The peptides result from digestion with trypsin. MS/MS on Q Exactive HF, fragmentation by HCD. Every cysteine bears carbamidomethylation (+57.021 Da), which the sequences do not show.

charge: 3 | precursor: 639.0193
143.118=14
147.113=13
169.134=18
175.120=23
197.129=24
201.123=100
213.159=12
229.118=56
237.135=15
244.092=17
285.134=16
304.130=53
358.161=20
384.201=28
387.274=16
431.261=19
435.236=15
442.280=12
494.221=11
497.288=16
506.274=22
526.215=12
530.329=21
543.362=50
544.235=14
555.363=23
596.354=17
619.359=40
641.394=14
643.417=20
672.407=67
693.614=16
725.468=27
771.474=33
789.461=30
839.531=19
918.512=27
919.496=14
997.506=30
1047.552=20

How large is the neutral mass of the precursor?
M = (m/z − 1.00728) × 3 = 1914.036 Da.

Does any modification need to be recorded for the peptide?
No.

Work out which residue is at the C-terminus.
R (arginine).

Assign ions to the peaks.
175.120,y1+
387.274,y3+
543.362,y5+
672.407,y6+
771.474,y7+
285.134,b2+
384.201,b3+
497.288,b4+
596.354,b5+
997.506,b9+

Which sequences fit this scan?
{"FHVLVASQDFVEGVLVR": "almost certain"}

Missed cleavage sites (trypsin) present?
There are none.